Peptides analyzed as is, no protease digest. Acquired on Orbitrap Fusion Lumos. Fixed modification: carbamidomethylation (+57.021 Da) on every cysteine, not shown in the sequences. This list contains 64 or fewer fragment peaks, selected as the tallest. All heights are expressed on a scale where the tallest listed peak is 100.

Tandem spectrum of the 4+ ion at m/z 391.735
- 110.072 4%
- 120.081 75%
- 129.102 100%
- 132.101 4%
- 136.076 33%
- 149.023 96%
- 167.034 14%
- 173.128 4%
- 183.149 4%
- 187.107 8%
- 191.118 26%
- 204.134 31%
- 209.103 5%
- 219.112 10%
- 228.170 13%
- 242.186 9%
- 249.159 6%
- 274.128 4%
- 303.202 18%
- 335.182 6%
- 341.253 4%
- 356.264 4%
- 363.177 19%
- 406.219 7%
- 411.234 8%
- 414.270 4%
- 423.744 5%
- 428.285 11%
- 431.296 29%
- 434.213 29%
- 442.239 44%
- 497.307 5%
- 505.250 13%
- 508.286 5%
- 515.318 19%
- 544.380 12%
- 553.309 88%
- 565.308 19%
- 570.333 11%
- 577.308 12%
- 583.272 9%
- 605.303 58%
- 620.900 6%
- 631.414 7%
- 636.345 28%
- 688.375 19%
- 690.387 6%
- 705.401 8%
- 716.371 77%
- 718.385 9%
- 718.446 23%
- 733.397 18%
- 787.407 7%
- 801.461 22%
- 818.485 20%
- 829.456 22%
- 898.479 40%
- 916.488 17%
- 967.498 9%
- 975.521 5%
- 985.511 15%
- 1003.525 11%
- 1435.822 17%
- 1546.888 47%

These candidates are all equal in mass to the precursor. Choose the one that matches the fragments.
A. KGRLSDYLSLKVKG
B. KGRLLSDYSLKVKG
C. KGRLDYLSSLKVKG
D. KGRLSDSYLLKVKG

Option C, KGRLDYLSSLKVKG.

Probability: 0.99
Annotated peaks: immonium Y 136.08, y2-17 187.11, y2 204.13, y3 303.20, int LKV 341.25, int KVK 356.26, y4-17 414.27, b7^2+ 423.74, int SLKV 428.29, y4 431.30, int GRLD 442.24, y5 544.38, b5-17 553.31, b5 570.33, y6 631.41, a6 705.40, b6-17 716.37, y7 718.45, b6 733.40, b7-17 829.46, b8-17 916.49, b9-17 1003.53, y13 1435.82